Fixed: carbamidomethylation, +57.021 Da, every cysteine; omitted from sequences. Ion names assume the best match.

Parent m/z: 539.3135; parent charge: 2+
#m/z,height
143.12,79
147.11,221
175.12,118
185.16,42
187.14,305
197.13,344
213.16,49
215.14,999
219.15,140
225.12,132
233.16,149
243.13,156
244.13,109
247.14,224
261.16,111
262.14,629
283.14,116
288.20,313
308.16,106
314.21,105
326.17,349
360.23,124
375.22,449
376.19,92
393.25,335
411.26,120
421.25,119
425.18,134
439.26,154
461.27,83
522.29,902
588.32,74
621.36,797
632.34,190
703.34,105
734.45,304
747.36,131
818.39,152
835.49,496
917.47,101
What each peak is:
y1: 147.11
int(LV-CO): 185.16
int(LV): 213.16
a2: 215.14
int(VF-CO): 219.15
b2-H2O: 225.12
int(FL-CO): 233.16
b2: 243.13
y2-H2O: 244.13
int(VF): 247.14
int(FL): 261.16
y2: 262.14
int(TLV): 314.21
b3-H2O: 326.17
int(LVF): 360.23
y3: 375.22
int(FLD): 376.19
b4-H2O: 439.26
int(TLVF): 461.27
y4: 522.29
y5: 621.36
y6: 734.45
y7: 835.49
Proposed peptides: {"ELTLVFLDK": "very high"}
Modifications: none; Precursor mass error: +0.6 ppm; Species: Bdellovibrio bacteriovorus; Neutral mass: 1076.612 Da

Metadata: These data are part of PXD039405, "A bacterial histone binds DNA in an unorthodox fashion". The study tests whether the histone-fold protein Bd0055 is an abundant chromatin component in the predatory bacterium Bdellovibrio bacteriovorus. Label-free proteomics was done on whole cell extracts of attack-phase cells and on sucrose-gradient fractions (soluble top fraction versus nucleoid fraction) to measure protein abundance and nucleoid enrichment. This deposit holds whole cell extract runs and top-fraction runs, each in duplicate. Conditions of this sample: organism: Bdellovibrio bacteriovorus; material: cells; extract: whole cell extract; method: Q Exactive, HCD, 120 min gradient. Proteolysis was carried out with trypsin. The spectra were recorded with HCD fragmentation.